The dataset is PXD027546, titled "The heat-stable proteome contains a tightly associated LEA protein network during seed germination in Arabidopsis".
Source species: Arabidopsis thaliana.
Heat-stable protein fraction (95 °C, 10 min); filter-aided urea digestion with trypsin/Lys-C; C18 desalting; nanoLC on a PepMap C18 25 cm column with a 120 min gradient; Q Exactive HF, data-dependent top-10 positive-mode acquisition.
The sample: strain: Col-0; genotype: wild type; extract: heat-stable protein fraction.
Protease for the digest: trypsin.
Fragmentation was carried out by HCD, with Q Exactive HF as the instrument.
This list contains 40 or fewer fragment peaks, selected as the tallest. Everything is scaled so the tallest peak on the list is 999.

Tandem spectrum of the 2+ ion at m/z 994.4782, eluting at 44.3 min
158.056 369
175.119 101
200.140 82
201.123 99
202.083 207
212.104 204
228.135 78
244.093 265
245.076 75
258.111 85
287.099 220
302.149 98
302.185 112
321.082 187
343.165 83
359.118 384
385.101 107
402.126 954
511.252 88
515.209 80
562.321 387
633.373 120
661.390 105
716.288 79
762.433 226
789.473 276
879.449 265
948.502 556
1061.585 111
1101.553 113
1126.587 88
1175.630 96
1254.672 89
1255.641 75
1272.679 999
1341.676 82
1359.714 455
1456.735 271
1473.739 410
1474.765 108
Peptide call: [Carbamyl]-NEDINSPNLGETVSEKAK (probable)
Elemental formula: C81H134N24O34; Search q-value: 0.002; Order taken from the database: G10-E11, S14-K18
Peak assignments:
* 158.056 = b1
* 200.140 = y2-H2O
* 201.123 = y2-NH3
* 202.083 = int. NS
* 212.104 = int. PN
* 228.135 = int. IN
* 245.076 = int. ED
* 287.099 = b2
* 343.165 = int. DIN
* 385.101 = b3-NH3
* 402.126 = b3
* 511.252 = int. PNLGE
* 515.209 = b4
* 562.321 = y5
* 661.390 = y6
* 716.288 = b6
* 762.433 = y7
* 948.502 = y9
* 1061.585 = y10
* 1175.630 = y11
* 1254.672 = y12-H2O
* 1272.679 = y12
* 1359.714 = y13
* 1456.735 = y14-NH3